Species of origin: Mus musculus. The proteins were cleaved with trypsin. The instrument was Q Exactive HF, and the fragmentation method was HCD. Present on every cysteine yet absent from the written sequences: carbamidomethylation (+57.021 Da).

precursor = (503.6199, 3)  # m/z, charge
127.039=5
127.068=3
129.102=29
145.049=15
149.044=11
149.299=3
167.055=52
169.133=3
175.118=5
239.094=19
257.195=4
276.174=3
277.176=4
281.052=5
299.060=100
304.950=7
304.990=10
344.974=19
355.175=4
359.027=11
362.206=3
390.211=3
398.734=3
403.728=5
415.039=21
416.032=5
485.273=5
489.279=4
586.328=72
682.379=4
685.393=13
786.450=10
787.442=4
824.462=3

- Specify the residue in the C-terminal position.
  Arginine (R).

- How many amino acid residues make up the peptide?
  A total of 13 residues.

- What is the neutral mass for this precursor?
  1507.838 Da = 3 × (m/z − 1.00728).

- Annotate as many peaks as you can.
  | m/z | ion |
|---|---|
| 175.12 | y1 +R |
| 390.21 | y3 +QS |
| 489.28 | y4 +V |
| 586.33 | y5 +P |
| 685.39 | y6 +V |
| 786.45 | y7 +T |
| 257.20 | b2 +KK |
| 129.10 | b2²⁺ |
| 362.21 | b6²⁺ |
| 824.46 | b7 +T |
| 682.38 | y12-NH3²⁺ |
| 403.73 | b7-H2O²⁺ |

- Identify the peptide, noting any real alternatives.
  KKLESHTVPVQSR (99%)

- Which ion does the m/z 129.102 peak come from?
  What appears at m/z 129.102 is b2²⁺, namely the first 2 residues (KK), charge 2+.

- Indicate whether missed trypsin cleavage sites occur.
  Missed after K1 and K2; count 2.

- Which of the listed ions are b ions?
  b2, b6 and b7.

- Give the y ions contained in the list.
  y1, y3, y4, y5, y6 and y7.